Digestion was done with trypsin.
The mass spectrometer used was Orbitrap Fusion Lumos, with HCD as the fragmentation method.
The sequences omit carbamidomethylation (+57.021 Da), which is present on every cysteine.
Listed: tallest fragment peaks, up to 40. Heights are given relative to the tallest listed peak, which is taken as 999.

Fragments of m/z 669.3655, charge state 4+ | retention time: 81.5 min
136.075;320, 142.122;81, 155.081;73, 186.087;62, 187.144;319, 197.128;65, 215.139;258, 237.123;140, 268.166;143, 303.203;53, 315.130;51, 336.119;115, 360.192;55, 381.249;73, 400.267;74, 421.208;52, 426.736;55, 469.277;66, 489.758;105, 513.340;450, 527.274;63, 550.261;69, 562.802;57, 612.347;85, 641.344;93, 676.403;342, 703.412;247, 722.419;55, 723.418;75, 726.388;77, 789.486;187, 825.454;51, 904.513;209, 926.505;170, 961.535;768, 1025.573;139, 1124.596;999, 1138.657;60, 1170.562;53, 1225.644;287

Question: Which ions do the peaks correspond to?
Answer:
ion	m/z
b2	186.087
b3	315.130
y3	400.267
y13^3	469.277
b10^2	550.261
y5	612.347
y13^2	703.412
y6	726.388
y7	825.454
y8	926.505
y9	1025.573
y10	1138.657
b11	1170.562

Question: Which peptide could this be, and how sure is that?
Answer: ANEVKEGLEEAVPGIIVTVNPDKPR
Reliability: 99%
Other contenders: nothing close
Likely interfering peptide: ITYGDIYPLGVK, 2+, precursor 669.87. Ions: b2 215.139, y3 303.203, y5 513.340, y6 676.403, y7 789.486, y8 904.513, y9 961.535, y10 1124.596, y11 1225.644